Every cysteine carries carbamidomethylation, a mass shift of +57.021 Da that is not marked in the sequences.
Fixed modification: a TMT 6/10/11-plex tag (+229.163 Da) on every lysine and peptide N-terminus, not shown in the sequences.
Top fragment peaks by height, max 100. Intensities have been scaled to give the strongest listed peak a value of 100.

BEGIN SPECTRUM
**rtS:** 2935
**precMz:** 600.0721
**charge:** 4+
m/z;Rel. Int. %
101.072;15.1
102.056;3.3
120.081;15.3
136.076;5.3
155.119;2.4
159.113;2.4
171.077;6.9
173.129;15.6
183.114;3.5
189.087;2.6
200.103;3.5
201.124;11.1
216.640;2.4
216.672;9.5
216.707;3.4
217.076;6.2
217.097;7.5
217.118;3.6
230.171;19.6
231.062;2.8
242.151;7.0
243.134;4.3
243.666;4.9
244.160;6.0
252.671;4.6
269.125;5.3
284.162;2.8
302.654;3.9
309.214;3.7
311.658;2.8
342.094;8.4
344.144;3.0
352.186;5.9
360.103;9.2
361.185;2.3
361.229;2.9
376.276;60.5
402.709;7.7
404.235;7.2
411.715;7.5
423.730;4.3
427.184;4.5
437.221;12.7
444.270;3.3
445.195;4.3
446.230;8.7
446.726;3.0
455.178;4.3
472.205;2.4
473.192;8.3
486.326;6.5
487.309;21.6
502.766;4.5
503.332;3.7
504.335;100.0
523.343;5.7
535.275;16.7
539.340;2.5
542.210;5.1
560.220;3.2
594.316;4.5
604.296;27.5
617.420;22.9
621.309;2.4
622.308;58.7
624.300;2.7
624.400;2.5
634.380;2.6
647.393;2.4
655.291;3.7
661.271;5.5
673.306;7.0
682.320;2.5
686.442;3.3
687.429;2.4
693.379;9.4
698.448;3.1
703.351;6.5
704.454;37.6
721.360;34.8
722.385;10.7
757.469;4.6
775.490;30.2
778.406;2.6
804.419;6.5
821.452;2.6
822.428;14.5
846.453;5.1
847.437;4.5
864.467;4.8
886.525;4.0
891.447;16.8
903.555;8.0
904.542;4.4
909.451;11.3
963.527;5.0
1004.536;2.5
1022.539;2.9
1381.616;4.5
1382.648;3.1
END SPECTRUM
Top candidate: SSMSVTSLEDDLQASIQK (high, 99%)
Elemental formula: C95[13C]8H175N23[15N]2O37S
Backbone bonds with an ion: 12 of 17
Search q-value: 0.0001
Source protein: Sideroflexin-1 (Sfxn1, Q63965)
Protein positions: 291-308
Protein's organism: Rattus norvegicus
Observed mass: 2396.259 Da
Peaks accounted for: 504.335 [y2], 376.276 [y1], 622.308 [b4], 704.454 [y4], 775.490 [y5], 604.296 [b4-H2O], 617.420 [y3], 487.309 [y2-NH3], 230.171 [cleaved tag], 891.447 [b7-H2O], 535.275 [b3], 173.129 [int VT-CO], 101.072 [immonium Q], 822.428 [b6], 909.451 [b7], 201.124 [int VT], 360.103 [int EDD], 342.094 [int EDD-H2O], 473.192 [int LEDD], 903.555 [y6], 404.235 [b2], 242.151 [int LQ], 171.077 [int TS-H2O], 804.419 [b6-H2O], 486.326 [y2-H2O], 244.160 [y2-NH3++], 252.671 [y2++], 594.316 [a4], 445.195 [int SLED], 243.134 [int LE], 886.525 [y6-NH3], 309.214 [y3++], 183.114 [int VT-H2O], 200.103 [int QA], 686.442 [y4-H2O], 102.056 [immonium E], 344.144 [int DDL], 1022.539 [b8], 231.062 [int DD], 189.087 [int TS], 1004.536 [b8-H2O], 472.205 [int DDLQ], 687.429 [y4-NH3]

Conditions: Taxonomy: Rattus norvegicus. Conditions of this sample: material: adenohypophysis; multiplexed conditions: negative control and GnRH (gonadorelin) treated. Proteins were cut into peptides with trypsin. Measured on Q Exactive HF (HCD).